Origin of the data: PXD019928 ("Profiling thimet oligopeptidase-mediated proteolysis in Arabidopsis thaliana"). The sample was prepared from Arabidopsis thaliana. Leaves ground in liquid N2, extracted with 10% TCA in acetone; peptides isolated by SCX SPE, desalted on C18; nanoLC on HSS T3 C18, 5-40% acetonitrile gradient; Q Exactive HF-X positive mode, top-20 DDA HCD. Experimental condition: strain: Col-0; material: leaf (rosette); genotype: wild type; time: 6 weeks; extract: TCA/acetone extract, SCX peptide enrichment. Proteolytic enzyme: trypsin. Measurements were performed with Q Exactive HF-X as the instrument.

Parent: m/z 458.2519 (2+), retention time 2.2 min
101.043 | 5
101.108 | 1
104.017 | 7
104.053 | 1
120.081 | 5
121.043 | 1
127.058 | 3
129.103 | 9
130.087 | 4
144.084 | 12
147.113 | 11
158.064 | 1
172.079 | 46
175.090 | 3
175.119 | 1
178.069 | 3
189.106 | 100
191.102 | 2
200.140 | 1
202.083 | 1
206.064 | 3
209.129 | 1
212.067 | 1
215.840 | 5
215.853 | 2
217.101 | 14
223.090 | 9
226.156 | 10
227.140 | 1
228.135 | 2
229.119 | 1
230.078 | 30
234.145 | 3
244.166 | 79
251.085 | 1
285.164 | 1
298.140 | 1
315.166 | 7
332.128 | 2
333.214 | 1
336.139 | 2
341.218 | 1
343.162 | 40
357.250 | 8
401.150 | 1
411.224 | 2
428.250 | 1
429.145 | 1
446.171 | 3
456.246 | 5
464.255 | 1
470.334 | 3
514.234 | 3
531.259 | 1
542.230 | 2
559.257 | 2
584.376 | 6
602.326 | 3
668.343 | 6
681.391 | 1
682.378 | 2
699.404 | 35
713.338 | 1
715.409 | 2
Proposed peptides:
* MEALNLPK (confidence 0.70)
* MEANLLPK (confidence 0.20)
The peaks leave doubt about the order of one residue pair.
Peak annotations for the first candidate:
y1: 147.113
y2: 244.166
y3: 357.250
y5: 584.376
b3: 332.128
b5: 559.257
y1-H2O: 129.103
y1-NH3: 130.087
y2-H2O: 226.156
y2-NH3: 227.140
b5-NH3: 542.230
a5: 531.259
int(LNL): 341.218
imm(K): 101.108
imm(M): 104.053